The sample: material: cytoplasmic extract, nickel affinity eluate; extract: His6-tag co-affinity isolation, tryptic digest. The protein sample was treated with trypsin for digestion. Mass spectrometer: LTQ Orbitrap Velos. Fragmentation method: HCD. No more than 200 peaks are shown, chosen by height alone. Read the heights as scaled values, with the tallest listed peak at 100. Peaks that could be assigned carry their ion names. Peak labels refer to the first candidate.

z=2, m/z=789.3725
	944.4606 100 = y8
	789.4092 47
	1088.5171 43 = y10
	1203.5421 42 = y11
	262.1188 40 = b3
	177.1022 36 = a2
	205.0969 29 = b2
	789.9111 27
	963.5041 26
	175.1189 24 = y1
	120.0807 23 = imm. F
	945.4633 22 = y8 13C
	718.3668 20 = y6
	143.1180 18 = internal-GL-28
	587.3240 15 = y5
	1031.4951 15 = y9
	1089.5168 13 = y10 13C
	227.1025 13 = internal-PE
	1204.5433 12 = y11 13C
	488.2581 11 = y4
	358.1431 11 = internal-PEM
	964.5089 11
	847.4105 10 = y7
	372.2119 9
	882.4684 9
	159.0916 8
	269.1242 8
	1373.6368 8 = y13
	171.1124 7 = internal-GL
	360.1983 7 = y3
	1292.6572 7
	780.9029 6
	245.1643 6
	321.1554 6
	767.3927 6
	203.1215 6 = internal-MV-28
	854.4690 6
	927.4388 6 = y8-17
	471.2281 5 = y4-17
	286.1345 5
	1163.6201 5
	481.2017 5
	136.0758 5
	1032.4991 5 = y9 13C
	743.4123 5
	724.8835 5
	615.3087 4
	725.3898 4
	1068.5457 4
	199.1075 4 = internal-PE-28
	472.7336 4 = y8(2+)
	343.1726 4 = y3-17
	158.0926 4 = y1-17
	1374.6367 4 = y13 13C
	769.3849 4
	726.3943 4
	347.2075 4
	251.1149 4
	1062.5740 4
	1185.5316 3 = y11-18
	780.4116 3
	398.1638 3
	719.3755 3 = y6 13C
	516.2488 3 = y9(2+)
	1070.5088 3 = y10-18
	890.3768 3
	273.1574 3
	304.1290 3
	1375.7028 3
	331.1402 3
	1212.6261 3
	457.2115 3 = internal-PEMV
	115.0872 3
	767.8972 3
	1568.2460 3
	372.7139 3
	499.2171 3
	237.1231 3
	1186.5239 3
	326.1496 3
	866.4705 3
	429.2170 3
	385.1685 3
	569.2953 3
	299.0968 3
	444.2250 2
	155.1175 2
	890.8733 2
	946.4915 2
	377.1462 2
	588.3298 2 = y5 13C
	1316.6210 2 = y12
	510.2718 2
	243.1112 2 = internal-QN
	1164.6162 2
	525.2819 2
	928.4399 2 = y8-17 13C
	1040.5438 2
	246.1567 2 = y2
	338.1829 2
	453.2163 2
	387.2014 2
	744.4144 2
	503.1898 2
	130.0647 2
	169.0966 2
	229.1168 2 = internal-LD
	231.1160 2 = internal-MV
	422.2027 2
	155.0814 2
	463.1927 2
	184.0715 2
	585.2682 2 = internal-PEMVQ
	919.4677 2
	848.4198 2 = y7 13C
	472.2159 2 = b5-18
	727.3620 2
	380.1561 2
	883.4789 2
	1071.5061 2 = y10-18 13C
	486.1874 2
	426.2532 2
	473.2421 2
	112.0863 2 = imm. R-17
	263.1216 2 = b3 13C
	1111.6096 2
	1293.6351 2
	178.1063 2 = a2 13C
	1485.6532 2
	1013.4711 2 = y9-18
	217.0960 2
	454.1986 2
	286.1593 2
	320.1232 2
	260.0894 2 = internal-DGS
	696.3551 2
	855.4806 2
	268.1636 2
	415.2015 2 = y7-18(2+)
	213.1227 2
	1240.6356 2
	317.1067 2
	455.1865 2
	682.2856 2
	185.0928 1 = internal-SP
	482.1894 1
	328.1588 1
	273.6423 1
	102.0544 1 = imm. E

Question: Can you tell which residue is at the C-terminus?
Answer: Arginine, i.e. R.

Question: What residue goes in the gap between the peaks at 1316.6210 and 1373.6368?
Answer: The interval measures 57.0158 and matches glycine (G), residue mass 57.0215.

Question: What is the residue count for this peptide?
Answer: Residues: 15.

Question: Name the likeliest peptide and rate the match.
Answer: GFGLDGSPEMVQNAR, probability 0.99